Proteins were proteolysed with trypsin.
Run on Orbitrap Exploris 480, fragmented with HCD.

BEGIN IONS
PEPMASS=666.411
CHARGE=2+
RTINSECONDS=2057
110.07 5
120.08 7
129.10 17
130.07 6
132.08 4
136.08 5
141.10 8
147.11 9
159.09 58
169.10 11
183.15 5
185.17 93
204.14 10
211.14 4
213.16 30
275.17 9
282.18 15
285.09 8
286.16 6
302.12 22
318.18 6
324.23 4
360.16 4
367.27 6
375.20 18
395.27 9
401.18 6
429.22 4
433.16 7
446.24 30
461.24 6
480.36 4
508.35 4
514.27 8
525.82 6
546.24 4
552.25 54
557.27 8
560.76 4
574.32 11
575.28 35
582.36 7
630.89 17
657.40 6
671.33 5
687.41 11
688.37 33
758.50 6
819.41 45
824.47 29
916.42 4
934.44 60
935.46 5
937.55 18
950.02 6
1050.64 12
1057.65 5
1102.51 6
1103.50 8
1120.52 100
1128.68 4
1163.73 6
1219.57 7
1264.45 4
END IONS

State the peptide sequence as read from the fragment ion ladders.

From precursor m/z 666.411 and charge 2+, the neutral mass comes to 1330.807 Da.

y ladder from the C-terminus, baseline water + proton = 19.018:
y1 147.11: +128.09 = K
y2 204.14: +57.03 = G
y3 275.17: +71.03 = A
y(n) 461.24: +186.07 = maybe W, or A + D, or E + G; order not shown
y(n) 574.32: +113.08 = L/I
y(n) 687.41: +113.09 = L/I
y(n) 824.47: +137.06 = H
y(n) 937.55: +113.08 = L/I
y(n) 1050.64: +113.09 = L/I
y(n) 1163.73: +113.09 = L/I
Last y ion to whole peptide (MH+): 168.08 = maybe A + P; order not shown

b ladder from the N-terminus, baseline proton = 1.007:
b2 169.10: +168.09 = maybe A + P; order not shown
b3 282.18: +113.08 = L/I
b4 395.27: +113.09 = L/I
b5 508.35: +113.08 = L/I
b7 758.50: +250.15 = maybe H + L/I; order not shown
b(n) 1057.65: +299.15 = maybe L/I + W; order not shown
b(n) 1128.68: +71.03 = A
MH+ less water exceeds the last b ion by 185.12, corresponding to maybe G + K; order not shown

What the steps support is <gap 168.09>LLLHLL<gap 186.07>AGK; they leave the rest open. Mass does not tell L from I, so L stands for either.

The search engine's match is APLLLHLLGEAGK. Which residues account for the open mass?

- AP: calculated 168.090, observed 168.09
- GE: calculated 186.064, observed 186.07
The peptide's calculated mass is 1330.797 Da.

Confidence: high
Interpreted peaks: H immonium (110.07); y1-H2O (129.10); a2 (141.10); y1 (147.11); b2 (169.10); y2 (204.14); y3 (275.17); b3 (282.18); internal PLL (324.23); a4 (367.27); b4 (395.27); y5 (461.24); a5 (480.36); b5 (508.35); y10²⁺ (525.82); y6 (574.32); y11²⁺ (582.36); y12²⁺ (630.89); prec-H2O²⁺ (657.40); y7 (687.41); b7 (758.50); y8 (824.47); y9 (937.55); y10 (1050.64); b10 (1057.65); b11 (1128.68); y11 (1163.73)
Likely also present: LVWDMLEAGNGK (2+), giving b2 (213.16); y3 (318.18); y4 (375.20); y5 (446.24); b4 (514.27); y6 (575.28); y7 (688.37); y8 (819.41); y9 (934.44); y10 (1120.52)